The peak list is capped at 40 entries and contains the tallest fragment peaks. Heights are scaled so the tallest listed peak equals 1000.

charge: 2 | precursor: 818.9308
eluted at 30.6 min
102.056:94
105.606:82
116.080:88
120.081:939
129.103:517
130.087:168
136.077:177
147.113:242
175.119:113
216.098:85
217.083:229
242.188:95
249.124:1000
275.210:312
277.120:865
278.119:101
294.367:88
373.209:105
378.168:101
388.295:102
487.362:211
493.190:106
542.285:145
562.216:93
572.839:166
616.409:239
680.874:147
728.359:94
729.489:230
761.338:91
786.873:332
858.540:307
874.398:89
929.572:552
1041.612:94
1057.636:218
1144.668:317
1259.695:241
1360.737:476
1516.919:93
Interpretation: FETDSQAEIEVIKK
Estimated confidence: 99%
Modified residues: none
Molecular formula: C72H117N17O26
Calculated mass: 1635.8356 Da
Mass error: +7.0 ppm
Matched intensity: 83%
Cleavages seen: 12 of 13
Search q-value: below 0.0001
Protein match: C-1-tetrahydrofolate synthase, mitochondrial (MIS1, P09440)
Measured neutral mass: 1635.847 Da
Stretches of unproven order: F1-E2
Matched peaks:
249.12  a2
120.08  Imm-F
277.12  b2
929.57  y8
129.10  y1-H2O
1360.74  y12
1144.67  y10
275.21  y2
858.54  y7
147.11  y1
1259.70  y11
616.41  y5
729.49  y6
217.08  internal TD
1057.64  y9
487.36  y4
130.09  y1-NH3
572.84  y10++
680.87  y12++
493.19  b4
388.30  y3
378.17  b3
242.19  internal IK
102.06  Imm-E
562.22  b5-H2O
216.10  internal SQ

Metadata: Sample organism: Saccharomyces cerevisiae. The sample: material: mitochondria; genotype: fmp40 deletion; method: Orbitrap Exploris 480, DDA positive mode. Peptides were produced with trypsin as the protease. Fragmented using HCD.